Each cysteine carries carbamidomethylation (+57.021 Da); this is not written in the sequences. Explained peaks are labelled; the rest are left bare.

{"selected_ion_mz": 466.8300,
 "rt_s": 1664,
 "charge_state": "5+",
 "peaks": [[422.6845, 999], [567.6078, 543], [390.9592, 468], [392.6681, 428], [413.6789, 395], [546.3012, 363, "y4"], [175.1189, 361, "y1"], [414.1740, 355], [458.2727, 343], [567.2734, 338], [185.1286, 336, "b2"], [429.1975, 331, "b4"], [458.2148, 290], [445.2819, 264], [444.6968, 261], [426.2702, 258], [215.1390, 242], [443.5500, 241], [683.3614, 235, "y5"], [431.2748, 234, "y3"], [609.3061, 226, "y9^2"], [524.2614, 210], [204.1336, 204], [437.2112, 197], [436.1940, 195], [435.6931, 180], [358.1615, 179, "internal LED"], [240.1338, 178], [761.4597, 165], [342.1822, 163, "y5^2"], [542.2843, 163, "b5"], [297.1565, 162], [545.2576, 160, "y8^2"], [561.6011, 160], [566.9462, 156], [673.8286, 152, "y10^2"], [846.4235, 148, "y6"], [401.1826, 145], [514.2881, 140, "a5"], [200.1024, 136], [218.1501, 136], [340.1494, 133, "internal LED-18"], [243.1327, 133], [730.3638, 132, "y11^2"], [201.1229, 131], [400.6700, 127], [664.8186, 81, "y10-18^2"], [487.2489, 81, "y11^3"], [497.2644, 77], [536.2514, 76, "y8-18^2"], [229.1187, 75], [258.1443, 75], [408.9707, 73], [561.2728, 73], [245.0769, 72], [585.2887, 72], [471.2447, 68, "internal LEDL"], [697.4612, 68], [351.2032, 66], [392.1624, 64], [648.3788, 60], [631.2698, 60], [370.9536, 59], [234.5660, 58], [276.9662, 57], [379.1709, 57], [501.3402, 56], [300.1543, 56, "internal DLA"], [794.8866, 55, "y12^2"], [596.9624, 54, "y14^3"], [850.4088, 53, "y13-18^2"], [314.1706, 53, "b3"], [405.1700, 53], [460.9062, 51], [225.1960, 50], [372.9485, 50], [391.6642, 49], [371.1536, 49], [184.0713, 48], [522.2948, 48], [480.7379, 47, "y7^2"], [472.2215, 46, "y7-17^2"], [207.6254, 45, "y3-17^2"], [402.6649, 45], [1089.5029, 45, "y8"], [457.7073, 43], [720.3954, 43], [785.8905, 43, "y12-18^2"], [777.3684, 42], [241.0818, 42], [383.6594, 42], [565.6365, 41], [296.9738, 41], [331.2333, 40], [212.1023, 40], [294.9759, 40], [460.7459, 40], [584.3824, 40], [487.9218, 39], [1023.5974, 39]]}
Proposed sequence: ALEDLAQ[Deamidated]ELEKENYHDQKR
Estimated probability: 0.90
Close rivals: ALEDLAQELEKENYHDQKR as its M+1 isotope (prob. 0.05)
The 1 Da shift has two readings: isotope or deamidation.
Mods: deamidation on Q7; Elemental formula: C99H156N28O37; Explained intensity: 30%; Organism: Homo sapiens; Measured neutral mass: 2329.114 Da

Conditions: Taxonomy: Homo sapiens. Experimental condition: material: lung tissue; clinical group: adjacent non-tumor lung; method: label-free LC-MS/MS, Q Exactive, basic reversed-phase fractionation; fraction: bRPLC fraction 09. Digestion protease: trypsin. Fragmentation | HCD.